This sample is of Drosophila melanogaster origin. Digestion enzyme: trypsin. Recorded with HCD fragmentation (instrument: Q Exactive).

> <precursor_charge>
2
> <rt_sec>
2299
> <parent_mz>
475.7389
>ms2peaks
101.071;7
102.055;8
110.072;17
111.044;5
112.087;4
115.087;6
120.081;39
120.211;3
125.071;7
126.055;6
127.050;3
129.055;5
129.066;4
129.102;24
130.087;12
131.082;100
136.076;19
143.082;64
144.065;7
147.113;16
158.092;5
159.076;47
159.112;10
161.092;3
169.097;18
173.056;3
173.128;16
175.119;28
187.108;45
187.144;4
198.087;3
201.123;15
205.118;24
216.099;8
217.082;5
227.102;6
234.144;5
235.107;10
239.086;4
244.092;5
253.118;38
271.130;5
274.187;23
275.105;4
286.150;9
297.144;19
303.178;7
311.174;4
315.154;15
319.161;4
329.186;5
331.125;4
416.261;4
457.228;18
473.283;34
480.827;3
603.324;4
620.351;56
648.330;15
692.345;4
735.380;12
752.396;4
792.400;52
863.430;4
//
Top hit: SAGDFGLQR (high)
Modified residues: none
Calculated mass: 949.4617 Da
Matched intensity: 46%
Protein match: Dosage compensation regulator mle (mle, P24785)
Organism: Drosophila melanogaster
Measured neutral mass: 949.463 Da
Order not fixed by the main ion series: none
Peaks accounted for:
| m/z | ion |
|---|---|
| 101.071 | immonium Q |
| 112.087 | immonium R-17 |
| 120.081 | immonium F |
| 129.066 | internal-AG |
| 131.082 | a_2 |
| 158.092 | y_1-17 |
| 159.076 | b_2 |
| 173.056 | internal-GD |
| 175.119 | y_1 |
| 198.087 | b_3-18 |
| 216.099 | b_3 |
| 244.092 | internal-AGD |
| 286.150 | y_2-17 |
| 303.178 | y_2 |
| 331.125 | b_4 |
| 416.261 | y_3 |
| 473.283 | y_4 |
| 603.324 | y_5-17 |
| 620.351 | y_5 |
| 735.380 | y_6 |
| 792.400 | y_7 |
| 863.430 | y_8 |